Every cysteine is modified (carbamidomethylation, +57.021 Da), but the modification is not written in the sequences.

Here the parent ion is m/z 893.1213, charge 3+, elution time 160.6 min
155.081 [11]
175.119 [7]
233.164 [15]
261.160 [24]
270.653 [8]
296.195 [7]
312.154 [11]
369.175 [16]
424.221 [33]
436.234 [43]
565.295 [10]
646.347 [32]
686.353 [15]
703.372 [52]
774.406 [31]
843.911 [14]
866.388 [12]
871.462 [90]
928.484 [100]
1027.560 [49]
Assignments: 175.119 -> y1+ +R; 646.347 -> y6+; 703.372 -> y7+ +G; 774.406 -> y8+ +A; 871.462 -> y9+ +P; 436.234 -> y9++; 928.484 -> y10+ +G; 1027.560 -> y11+ +V; 261.160 -> b2+ +FI; 424.221 -> b3+ +Y; 686.353 -> b5+ +YV; 233.164 -> a2+; 155.081 -> internal-GP; 312.154 -> internal-PVD; 369.175 -> internal-GPVD; 565.295 -> internal-PVDPVG
Possible peptides:
#1 FIYYVGPVDPVGDEVVGPAGPTTATR 0.90
PTMs: none; Chemical formula: C123H185N29O38; Monoisotopic mass: 2676.3435 Da; Mass error: -0.5 ppm; Bond coverage: 10 of 25; Species: Pseudomonas aeruginosa; Stretches of unproven order: F1-I2, Y4-V5, G6-V15, P21-T25

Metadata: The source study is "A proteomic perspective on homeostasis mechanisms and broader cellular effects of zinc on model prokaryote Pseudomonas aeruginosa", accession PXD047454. Organism: Pseudomonas aeruginosa PAO1. Proteomic study of how zinc availability affects Pseudomonas aeruginosa, comparing cultures grown in M9 minimal medium with or without 14.2 µM added Zn2+. Strain MPAO1 and a cntM knockout unable to make the zinc-complexing metabolite pseudopaline were used, with biological triplicates analysed by both DDA and DIA. Recorded for this sample: material: cells; medium: M9 minimal medium; time: 16 h (mid-log phase). Enzyme: trypsin. Note that the instrument was Q Exactive.